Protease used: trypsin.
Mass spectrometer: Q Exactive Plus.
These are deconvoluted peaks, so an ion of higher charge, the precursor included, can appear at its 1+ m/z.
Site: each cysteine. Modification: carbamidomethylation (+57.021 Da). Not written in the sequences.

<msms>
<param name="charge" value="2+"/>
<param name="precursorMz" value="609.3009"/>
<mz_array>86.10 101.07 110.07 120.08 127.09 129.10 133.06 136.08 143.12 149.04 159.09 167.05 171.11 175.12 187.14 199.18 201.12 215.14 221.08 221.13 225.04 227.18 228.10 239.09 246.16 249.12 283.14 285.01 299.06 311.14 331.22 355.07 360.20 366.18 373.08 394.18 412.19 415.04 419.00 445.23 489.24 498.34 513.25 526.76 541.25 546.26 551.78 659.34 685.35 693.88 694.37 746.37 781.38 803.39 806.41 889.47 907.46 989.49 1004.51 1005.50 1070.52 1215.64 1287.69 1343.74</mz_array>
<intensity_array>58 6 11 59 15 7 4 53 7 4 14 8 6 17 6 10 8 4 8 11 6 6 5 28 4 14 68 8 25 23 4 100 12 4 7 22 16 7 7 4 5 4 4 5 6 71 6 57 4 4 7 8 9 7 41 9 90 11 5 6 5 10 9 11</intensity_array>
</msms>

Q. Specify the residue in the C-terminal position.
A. R = arginine.

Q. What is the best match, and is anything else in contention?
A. FYTFIGEGGAR (confident)

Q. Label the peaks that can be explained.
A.
175.12	y1+ +R
246.16	y2+ +A
360.20	y4+ +GG
489.24	y5+ +E
546.26	y6+ +G
659.34	y7+ +I
806.41	y8+ +F
907.46	y9+ +T
1070.52	y10+ +Y
311.14	b2+ +FY
412.19	b3+ +T
445.23	y9-H2O++
526.76	y10-H2O++
394.18	b3-H2O+
541.25	b4-H2O+
283.14	a2+
143.12	internal IG-CO
171.11	internal IG
221.13	internal TF-CO
249.12	internal TF
86.10	immonium L/I
120.08	immonium F
136.08	immonium Y

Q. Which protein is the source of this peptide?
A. Low specificity L-threonine aldolase (ltaE, Q9HTF1), residues 311 to 321.

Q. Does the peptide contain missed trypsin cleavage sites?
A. No missed cleavages.

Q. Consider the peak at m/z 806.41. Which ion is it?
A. The annotation at m/z 806.41 is y8+, which stands for the last 8 residues (FIGEGGAR), charge 1+.